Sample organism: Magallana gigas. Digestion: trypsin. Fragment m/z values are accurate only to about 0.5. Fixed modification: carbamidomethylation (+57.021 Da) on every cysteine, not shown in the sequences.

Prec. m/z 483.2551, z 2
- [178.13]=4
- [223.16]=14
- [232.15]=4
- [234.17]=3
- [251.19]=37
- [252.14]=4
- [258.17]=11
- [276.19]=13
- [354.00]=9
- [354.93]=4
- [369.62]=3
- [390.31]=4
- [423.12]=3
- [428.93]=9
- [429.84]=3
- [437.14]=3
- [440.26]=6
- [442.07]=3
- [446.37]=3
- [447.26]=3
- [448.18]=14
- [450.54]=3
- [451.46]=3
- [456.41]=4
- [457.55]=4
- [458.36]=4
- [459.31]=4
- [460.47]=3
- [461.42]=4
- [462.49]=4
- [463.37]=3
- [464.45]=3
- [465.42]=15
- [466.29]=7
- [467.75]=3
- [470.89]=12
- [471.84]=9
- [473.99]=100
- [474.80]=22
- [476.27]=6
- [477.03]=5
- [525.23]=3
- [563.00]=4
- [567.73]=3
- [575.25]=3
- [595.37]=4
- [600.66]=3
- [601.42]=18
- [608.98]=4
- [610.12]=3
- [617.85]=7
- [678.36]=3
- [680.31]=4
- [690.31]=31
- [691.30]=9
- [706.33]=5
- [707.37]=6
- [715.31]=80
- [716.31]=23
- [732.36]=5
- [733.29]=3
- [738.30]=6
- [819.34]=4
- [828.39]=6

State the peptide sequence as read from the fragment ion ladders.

From precursor m/z 483.2551 and charge 2+, the neutral mass comes to 964.496 Da.

Beginning at water plus a proton (19.018), read the y ions from the C-terminus:
y2 276.19: +257.17 = tentatively A + W, or C(+57.02) + P, or E + K/Q, or R + T, order unknown
y 715.31: +439.12 = a gap that this step does not resolve
y 828.39: +113.08 = L/I
From the last y ion up to MH+: 137.11 = H

b series, N-terminal end first, starting from the mass of a proton (1.007):
b2 251.19: +250.18 = tentatively H + L/I, or S + Y, order unknown
b 575.25: +324.06 = a gap that this step does not resolve
b 690.31: +115.06 = D
b 819.34: +129.03 = E
Interval from the last b ion to the full peptide (MH+ less H2O): 128.15 = K/Q

That gives HL<gap 324.06>DE(K/Q); these steps do not settle the rest. Any L could be I.

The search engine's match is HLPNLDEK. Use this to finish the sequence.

Gap 324.06 -> PNL (324.180)
Calculated mass 964.498 Da; observed 964.496 Da.

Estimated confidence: firm
Ions assigned: [(276.19, "y2"), (715.31, "y6"), (828.39, "y7"), (251.19, "b2"), (575.25, "b5"), (690.31, "b6"), (819.34, "b7"), (258.17, "y2-H2O"), (223.16, "a2"), (473.99, "p-H2O^2"), (691.30, "b6 iso1"), (716.31, "y6 iso1")]